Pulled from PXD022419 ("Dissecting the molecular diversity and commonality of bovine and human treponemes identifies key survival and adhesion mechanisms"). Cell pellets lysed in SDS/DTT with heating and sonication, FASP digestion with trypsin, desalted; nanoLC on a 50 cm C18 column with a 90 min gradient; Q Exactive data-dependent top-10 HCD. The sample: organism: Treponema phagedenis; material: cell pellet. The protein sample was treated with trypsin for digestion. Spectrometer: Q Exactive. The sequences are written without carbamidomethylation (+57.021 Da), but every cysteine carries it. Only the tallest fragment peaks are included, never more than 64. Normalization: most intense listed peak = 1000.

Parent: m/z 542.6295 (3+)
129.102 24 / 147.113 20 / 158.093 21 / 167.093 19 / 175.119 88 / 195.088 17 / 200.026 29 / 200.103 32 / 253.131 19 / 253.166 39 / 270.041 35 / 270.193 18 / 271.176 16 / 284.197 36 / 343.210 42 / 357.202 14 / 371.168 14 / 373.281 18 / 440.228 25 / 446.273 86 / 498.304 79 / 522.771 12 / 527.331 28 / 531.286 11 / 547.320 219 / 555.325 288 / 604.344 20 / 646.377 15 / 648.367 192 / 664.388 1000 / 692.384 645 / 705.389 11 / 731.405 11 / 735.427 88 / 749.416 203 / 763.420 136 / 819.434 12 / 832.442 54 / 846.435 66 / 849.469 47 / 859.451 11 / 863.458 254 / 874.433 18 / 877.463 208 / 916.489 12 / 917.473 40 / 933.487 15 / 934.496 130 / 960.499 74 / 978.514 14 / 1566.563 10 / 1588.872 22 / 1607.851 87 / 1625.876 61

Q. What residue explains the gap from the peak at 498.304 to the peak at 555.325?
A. The difference is 57.021, which corresponds to glycine (G), residue mass 57.021.

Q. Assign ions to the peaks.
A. 175.119 = y1 | 446.273 = y4 | 547.320 = y5 | 648.367 = y6 | 749.416 = y7 | 863.458 = y8 | 934.496 = y9 | 270.193 = b2 | 498.304 = b4 | 555.325 = b5 | 692.384 = b6 | 763.420 = b7 | 877.463 = b8 | 978.514 = b9 | 158.093 = y1-NH3 | 271.176 = y2-NH3 | 731.405 = y7-H2O | 846.435 = y8-NH3 | 916.489 = y9-H2O | 917.473 = y9-NH3 | 253.166 = b2-NH3 | 859.451 = b8-H2O | 960.499 = b9-H2O | 527.331 = a5 | 664.388 = a6 | 735.427 = a7 | 849.469 = a8 | 1625.876 = precursor | 167.093 = int GH-CO | 195.088 = int GH

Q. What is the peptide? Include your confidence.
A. IRVEGHANTTTGTLR
Confidence: 99%

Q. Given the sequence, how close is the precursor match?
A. The theoretical m/z is 542.6288, which gives an error of +1.3 ppm.

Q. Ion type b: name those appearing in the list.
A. b2, b4, b5, b6, b7, b8 and b9.